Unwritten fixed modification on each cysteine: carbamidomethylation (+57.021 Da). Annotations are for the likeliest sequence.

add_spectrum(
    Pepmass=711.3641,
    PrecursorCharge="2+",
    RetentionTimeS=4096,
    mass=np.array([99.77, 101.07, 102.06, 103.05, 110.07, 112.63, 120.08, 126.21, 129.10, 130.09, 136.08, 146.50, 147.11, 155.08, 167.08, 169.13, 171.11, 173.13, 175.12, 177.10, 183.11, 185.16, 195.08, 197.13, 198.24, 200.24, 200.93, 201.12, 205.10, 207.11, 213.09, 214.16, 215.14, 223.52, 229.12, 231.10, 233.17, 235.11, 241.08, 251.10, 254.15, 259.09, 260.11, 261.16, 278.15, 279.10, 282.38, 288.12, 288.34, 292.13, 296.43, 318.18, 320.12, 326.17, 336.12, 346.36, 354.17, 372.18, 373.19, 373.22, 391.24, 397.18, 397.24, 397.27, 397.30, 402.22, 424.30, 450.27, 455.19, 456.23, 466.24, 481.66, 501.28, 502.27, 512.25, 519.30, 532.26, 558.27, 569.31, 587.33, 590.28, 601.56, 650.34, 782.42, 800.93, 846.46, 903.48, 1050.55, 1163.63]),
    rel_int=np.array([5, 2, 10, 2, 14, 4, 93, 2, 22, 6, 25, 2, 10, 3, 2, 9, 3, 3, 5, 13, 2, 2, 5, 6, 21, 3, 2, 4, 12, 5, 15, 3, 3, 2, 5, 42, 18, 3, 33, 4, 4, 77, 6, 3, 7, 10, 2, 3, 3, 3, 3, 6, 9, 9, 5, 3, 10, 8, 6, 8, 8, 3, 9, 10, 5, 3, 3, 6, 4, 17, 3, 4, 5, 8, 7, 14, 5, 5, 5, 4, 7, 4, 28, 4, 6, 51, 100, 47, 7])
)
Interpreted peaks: Imm-Q (101.07), a1 (102.06), Imm-F (120.08), y1-H2O (129.10), y1-NH3 (130.09), y1 (147.11), internal-GP (155.08), internal-PV-CO (169.13), internal-FG-CO (177.10), internal-PV (197.13), internal-FG (205.10), a2 (231.10), internal-IF-CO (233.17), b2-H2O (241.08), internal-GPV (254.15), b2 (259.09), internal-MQ (260.11), internal-IF (261.16), y2 (278.15), internal-IFG (318.18), b3-H2O (354.17), b3 (372.18), internal-MQI (373.19), y3 (391.24), internal-PVMQ (456.23), y4-H2O (501.28), y4-NH3 (502.27), y4 (519.30), internal-PVMQI (569.31), y5 (650.34), y7 (846.46), y8 (903.48), y9 (1050.55), y10 (1163.63)
Best hit: EEIFGPVMQIMK
Posterior probability: 99%
PTMs: none | Calculated monoisotopic mass: 1420.7094 Da | Error: +3.0 ppm | Cleavages seen: 9 of 11 | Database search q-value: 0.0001 | Taxon: Schistosoma mansoni | Residues whose order the peaks leave open: P6-V7

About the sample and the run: The sample material stems from Schistosoma mansoni. Recorded for this sample: material: esophageal fragment; time: adult, 45 days after mouse infection. Protease for the digest: trypsin.